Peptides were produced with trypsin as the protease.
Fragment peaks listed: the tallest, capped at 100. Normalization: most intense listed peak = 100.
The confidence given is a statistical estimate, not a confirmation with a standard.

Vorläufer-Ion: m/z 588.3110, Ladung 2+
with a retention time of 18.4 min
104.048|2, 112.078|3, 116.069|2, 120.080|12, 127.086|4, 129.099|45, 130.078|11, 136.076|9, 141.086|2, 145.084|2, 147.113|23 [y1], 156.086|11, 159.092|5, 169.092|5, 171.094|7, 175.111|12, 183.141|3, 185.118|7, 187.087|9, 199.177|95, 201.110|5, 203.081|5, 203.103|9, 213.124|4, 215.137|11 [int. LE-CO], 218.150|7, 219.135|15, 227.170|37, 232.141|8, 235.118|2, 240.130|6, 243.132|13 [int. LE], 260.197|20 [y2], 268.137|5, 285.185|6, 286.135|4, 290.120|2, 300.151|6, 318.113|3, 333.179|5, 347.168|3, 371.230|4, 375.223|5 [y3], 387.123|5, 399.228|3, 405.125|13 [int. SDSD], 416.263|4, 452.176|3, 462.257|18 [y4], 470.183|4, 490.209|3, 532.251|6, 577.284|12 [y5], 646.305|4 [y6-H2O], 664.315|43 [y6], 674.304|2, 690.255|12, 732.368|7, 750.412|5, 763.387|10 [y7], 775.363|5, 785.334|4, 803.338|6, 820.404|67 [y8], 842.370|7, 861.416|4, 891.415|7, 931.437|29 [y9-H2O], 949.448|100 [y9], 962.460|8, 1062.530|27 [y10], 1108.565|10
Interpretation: ILEGVSDSDIK
Posterior probability: 99%
PTMs: none; Formula: C50H86N12O20; Calculated monoisotopic mass: 1174.6081 Da; Error: -0.6 ppm; Backbone bonds with an ion: 10 of 10